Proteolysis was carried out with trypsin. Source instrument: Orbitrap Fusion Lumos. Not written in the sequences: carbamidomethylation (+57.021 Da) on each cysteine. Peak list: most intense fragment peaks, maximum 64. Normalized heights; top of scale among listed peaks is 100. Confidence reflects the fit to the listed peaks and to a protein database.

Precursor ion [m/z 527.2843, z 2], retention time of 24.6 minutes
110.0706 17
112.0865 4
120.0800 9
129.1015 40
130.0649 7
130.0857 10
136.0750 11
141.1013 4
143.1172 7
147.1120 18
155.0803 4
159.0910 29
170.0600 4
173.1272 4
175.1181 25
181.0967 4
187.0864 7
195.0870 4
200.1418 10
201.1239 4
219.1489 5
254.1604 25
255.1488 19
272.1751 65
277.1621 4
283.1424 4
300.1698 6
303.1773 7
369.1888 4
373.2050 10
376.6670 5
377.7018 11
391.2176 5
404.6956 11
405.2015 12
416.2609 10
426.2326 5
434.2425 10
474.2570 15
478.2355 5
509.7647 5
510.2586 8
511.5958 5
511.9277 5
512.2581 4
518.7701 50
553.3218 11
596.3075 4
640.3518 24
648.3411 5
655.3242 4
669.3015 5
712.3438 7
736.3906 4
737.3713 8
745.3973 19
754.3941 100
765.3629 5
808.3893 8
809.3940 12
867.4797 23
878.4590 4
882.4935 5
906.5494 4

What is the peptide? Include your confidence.
WINSHLQR
Confidence: 99%
Alternative assignments: none found

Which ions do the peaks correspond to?
110.0706 -> immonium H, 112.0865 -> immonium R-NH3, 159.0910 -> immonium W, 175.1181 -> y1+, 272.1751 -> a2+, 277.1621 -> y4++, 300.1698 -> b2+, 303.1773 -> y2+, 369.1888 -> y6-NH3++, 377.7018 -> y6++, 416.2609 -> y3+, 434.2425 -> y7++, 518.7701 -> precursor-NH3++, 553.3218 -> y4+, 640.3518 -> y5+, 736.3906 -> y6-H2O+, 737.3713 -> y6-NH3+, 754.3941 -> y6+, 867.4797 -> y7+

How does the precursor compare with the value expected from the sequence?
Calc. m/z 527.2831, error +2.4 ppm.

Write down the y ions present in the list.
y1, y2, y3, y4, y5, y6 and y7.

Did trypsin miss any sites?
Zero missed sites.

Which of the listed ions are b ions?
b2.